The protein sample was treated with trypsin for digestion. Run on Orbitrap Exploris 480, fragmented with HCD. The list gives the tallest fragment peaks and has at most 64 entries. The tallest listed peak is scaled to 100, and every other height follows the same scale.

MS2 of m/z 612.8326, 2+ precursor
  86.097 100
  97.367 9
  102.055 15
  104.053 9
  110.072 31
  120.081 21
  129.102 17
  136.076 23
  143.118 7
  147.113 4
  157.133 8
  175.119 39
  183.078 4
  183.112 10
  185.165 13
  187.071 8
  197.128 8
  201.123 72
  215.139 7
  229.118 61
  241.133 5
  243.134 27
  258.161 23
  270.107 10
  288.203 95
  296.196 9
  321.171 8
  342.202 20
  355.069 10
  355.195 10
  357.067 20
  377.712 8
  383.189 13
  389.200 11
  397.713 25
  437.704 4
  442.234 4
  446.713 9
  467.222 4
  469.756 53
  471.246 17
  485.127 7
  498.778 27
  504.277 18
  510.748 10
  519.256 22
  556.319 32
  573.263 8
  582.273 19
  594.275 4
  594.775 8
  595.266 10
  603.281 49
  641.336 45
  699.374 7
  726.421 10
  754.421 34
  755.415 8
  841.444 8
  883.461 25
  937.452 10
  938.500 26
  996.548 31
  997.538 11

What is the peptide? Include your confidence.
  DILELHTDLR (prob. 99%)

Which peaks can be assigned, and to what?
86.097 -> immonium L/I, 288.203 -> y2, 201.123 -> a2, 229.118 -> b2, 641.336 -> y5, 175.119 -> y1, 754.421 -> y6, 996.548 -> y8, 110.072 -> immonium H, 498.778 -> y8(2+), 243.134 -> internal-LE, 883.461 -> y7, 342.202 -> b3, 504.277 -> y4, 471.246 -> b4, 102.055 -> immonium E, 377.712 -> y6(2+), 321.171 -> y5(2+), 215.139 -> internal-LE-CO, 467.222 -> internal-LHTD, 442.234 -> y7(2+)

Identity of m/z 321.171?
The ion y5(2+) accounts for m/z 321.171: the last 5 residues (HTDLR), charge 2+.